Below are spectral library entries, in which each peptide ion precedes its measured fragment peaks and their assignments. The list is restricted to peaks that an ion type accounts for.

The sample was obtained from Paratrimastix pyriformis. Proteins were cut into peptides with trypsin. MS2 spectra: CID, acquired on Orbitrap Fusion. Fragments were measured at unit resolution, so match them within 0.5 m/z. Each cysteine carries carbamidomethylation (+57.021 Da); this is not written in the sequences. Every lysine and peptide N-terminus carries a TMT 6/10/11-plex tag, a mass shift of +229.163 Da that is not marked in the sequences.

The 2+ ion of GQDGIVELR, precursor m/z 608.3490
175.2	4	y1
271.2	5	y2-NH3
287.3	3	b1
288.3	61	y2
400.2	4	y3-NH3
415.3	5	b2
417.3	2	y3
516.3	2	y4
530.3	96	b3
531.4	4	b3 isotope
599.4	18	precursor-H2O++
672.4	4	a5
686.4	88	y6
700.4	23	b5
701.5	2	b5 isotope
799.4	19	b6
801.4	7	y7
900.6	5	a7
928.6	100	b7
1041.7	14	b8
How sure: 99%

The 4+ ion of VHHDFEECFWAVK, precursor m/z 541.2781
159.1	10	immonium W
238.4	14	y2++
366.9	12	y4++
376.3	78	y1
377.3	13	y1 isotope
475.4	64	y2
476.4	13	y2 isotope
546.4	8	y3
562.3	5	b7++
563.5	100	b11+++
596.6	73	b12+++
642.3	20	b8++
715.7	47	b9++
732.5	4	y4
780.5	17	y10++
809.0	22	b10++
844.3	27	b11++
How sure: 99%

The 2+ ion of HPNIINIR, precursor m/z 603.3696
339.3	13	a1
346.2	3	b4++
367.2	34	b1
459.8	10	b6++
578.2	2	b3
594.5	19	precursor-H2O++
663.4	3	a4
691.4	3	b4
804.4	5	b5
839.6	100	y7
918.6	5	b6
1031.6	5	b7
How sure: 99%